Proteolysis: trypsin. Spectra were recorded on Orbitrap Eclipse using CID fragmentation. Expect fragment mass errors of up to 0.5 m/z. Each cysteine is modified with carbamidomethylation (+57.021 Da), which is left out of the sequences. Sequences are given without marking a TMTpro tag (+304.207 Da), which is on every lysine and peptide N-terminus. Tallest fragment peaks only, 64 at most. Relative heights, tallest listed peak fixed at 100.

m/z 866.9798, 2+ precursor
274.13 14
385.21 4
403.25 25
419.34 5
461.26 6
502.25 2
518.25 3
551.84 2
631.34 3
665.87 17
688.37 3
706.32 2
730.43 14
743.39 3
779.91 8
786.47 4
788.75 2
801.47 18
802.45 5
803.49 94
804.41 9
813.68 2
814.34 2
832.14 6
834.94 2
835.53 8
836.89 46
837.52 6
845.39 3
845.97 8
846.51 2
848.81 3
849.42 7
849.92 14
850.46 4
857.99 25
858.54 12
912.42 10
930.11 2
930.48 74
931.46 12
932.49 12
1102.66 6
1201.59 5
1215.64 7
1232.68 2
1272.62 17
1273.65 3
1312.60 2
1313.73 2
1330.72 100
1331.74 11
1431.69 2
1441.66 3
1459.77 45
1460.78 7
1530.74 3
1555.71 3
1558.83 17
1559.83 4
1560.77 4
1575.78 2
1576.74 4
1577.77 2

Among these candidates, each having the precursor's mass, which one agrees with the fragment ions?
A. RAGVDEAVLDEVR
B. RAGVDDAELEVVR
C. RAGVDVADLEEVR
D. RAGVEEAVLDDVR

A; RAGVDEAVLDEVR.

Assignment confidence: 99%
Fragment ions: y2 274.13, y3-18 385.21, y3 403.25, b1 461.26, y4 518.25, b8^2 551.84, y5 631.34, b10^2 665.87, b4 688.37, y6 730.43, b5-17 786.47, y7 801.47, y7 iso1 802.45, b5 803.49, b5 iso1 804.41, prec-18^2 857.99, y8-18 912.42, y8 930.48, y8 iso1 931.46, b6 932.49, b8 1102.66, y11 1201.59, b9 1215.64, y12 1272.62, y12 iso1 1273.65, b10-17 1313.73, b10 1330.72, b10 iso1 1331.74, b11-18 1441.66, b11 1459.77, b11 iso1 1460.78, b12 1558.83, b12 iso1 1559.83